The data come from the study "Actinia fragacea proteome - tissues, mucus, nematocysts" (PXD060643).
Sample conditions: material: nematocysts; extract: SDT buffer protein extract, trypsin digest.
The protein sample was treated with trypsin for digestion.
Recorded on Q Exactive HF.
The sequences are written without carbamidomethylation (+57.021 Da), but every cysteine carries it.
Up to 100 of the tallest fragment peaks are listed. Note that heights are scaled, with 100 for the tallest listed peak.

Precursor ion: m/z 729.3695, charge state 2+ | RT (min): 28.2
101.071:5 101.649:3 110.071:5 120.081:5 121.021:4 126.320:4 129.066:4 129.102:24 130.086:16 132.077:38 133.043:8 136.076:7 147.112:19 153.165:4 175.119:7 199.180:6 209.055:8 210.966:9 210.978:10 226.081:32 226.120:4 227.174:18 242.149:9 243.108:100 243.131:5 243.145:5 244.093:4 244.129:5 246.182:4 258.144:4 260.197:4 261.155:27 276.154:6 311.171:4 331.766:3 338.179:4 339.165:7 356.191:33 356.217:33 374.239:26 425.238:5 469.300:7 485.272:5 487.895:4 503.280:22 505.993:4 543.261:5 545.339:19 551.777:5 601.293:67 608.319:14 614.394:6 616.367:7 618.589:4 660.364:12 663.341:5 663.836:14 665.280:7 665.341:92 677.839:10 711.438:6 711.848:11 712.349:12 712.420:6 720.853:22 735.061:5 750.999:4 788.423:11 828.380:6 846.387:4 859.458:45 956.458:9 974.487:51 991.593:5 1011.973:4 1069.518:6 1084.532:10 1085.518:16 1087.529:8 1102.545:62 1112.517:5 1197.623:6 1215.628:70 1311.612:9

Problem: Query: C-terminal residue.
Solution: The residue is lysine (K).

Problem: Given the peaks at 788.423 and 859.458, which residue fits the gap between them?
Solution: The spacing comes out at 71.035. That corresponds to alanine (A), residue mass 71.037.

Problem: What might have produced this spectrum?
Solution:
  NQLQDAQDRLEK: 99%

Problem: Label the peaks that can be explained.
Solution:
243.11  b2
1215.63  y10
1102.55  y9
974.49  y8
859.46  y7
356.19  b3
226.08  b2-NH3
129.10  y1-H2O
720.85  parent-NH3^2
147.11  y1
545.34  y4
1085.52  y9-NH3
130.09  y1-NH3
608.32  y10^2
663.84  y11-NH3^2
660.36  y5
788.42  y6
1084.53  y9-H2O
242.15  int(QL)
339.17  b3-NH3
276.15  y2
1197.62  y10-H2O
551.78  y9^2
663.34  y11-H2O^2
101.07  imm. Q
243.13  int(LE)
543.26  y9-NH3^2
338.18  b3-H2O
258.14  y2-H2O
244.09  int(QD)

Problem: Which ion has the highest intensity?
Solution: m/z 243.108 represents b2, namely the first 2 residues (NQ), charge 1+.

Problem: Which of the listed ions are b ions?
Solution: b2 and b3.

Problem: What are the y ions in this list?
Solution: y1, y2, y4, y5, y6, y7, y8, y9 and y10.

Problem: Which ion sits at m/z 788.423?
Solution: Ion y6 is the peak at m/z 788.423: the last 6 residues (QDRLEK), charge 1+.